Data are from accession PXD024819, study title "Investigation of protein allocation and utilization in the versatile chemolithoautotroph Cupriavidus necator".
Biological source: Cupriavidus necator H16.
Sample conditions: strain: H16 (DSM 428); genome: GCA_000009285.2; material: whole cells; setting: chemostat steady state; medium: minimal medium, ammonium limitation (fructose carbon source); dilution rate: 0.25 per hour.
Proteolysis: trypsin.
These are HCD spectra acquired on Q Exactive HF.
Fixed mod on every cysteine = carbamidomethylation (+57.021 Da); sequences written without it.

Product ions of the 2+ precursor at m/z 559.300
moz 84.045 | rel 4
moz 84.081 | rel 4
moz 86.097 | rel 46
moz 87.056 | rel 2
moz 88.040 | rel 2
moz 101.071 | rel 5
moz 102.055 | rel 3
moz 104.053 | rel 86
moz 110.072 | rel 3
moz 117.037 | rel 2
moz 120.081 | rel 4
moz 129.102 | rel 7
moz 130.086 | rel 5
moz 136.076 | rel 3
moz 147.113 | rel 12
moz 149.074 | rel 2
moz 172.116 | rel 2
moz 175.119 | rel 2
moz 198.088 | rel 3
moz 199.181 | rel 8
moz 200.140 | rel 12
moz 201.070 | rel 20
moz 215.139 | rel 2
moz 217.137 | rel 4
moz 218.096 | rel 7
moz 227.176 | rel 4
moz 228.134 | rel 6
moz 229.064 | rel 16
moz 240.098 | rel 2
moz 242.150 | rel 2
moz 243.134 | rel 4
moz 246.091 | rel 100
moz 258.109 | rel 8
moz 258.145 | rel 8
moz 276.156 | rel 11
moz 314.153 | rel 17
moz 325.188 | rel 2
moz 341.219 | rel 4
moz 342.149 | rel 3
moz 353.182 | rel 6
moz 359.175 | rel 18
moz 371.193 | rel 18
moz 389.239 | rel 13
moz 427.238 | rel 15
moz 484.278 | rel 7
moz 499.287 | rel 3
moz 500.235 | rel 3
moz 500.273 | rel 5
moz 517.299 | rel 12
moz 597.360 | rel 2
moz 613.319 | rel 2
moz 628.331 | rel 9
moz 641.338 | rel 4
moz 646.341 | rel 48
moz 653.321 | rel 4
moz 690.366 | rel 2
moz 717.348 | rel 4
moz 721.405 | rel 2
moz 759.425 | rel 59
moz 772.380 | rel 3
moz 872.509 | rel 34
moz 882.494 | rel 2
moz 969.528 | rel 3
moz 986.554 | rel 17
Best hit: MNIIEQIEK (99%)
Matched intensity: 86%
Bond coverage: 8 of 8
Source protein: Large ribosomal subunit protein bL19 (rplS, Q0KD78)
Neutral mass: 1116.585 Da
Residues whose order the peaks leave open: none
Peak labels:
Imm-E-H2O	84.045
Imm-K-NH3	84.081
Imm-L/I	86.097
Imm-N	87.056
Imm-Q	101.071
Imm-E	102.055
Imm-M	104.053
y1-H2O	129.102
y1-NH3	130.086
y1	147.113
int. II-CO	199.181
int. NI-CO	200.140
int. IE-CO	215.139
a2	218.096
int. II	227.176
int. NI	228.134
b2-NH3	229.064
int. EQ-H2O	240.098
int. QI	242.150
int. IE	243.134
b2	246.091
int. EQ	258.109
y2-H2O	258.145
y2	276.156
int. NII	341.219
b3-NH3	342.149
int. IEQ-H2O	353.182
b3	359.175
int. IEQ	371.193
y3	389.239
int. IIEQ	484.278
y4-H2O	499.287
int. EQIE	500.235
y4-NH3	500.273
y4	517.299
y5-H2O	628.331
y5	646.341
y6	759.425
y7	872.509
y8-NH3	969.528
y8	986.554